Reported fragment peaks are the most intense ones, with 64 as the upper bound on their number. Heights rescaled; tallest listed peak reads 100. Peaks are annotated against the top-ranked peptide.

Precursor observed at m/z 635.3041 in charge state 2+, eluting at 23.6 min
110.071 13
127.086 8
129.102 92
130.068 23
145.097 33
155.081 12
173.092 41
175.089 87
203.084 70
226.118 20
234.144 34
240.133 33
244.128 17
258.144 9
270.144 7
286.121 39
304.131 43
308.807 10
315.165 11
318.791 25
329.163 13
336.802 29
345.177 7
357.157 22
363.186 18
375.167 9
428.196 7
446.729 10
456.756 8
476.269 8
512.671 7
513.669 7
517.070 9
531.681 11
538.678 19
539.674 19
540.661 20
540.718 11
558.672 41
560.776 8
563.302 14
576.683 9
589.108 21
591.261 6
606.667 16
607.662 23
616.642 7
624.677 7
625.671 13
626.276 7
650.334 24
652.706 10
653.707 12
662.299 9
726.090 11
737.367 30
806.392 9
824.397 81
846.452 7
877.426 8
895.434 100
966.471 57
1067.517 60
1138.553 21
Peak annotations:
145.097  int AT-CO
155.081  int AT-H2O
173.092  int AT
175.089  a2
203.084  b2
226.118  int ATA-H2O
234.144  y2
240.133  int EK-H2O
244.128  int ATA
258.144  int EK
286.121  b3-H2O
304.131  b3
315.165  int ATAA
345.177  y3-H2O
357.157  b4-H2O
363.186  y3
375.167  b4
428.196  b5-H2O
476.269  y4
560.776  y12-H2O++
563.302  y5
650.334  y6
737.367  y7
806.392  y8-H2O
824.397  y8
877.426  y9-H2O
895.434  y9
966.471  y10
1067.517  y11
1138.553  y12
Likeliest peptide: MATAASSSSLEKS
Certainty: 0.99
Modifications: none; Intensity explained: 63%; Bond coverage: 11 of 12; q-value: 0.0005; Neutral mass: 1268.594 Da

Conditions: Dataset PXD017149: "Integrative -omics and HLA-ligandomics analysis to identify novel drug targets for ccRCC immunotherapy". The origin of the sample is Homo sapiens. Experimental condition: material: tumor tissue; clinical group: clear cell renal cell carcinoma; extract: HLA class II peptides (Tü39 and L243 immunoprecipitation). The analysis was done without digesting the sample with a protease. Acquisition: HCD on LTQ Orbitrap.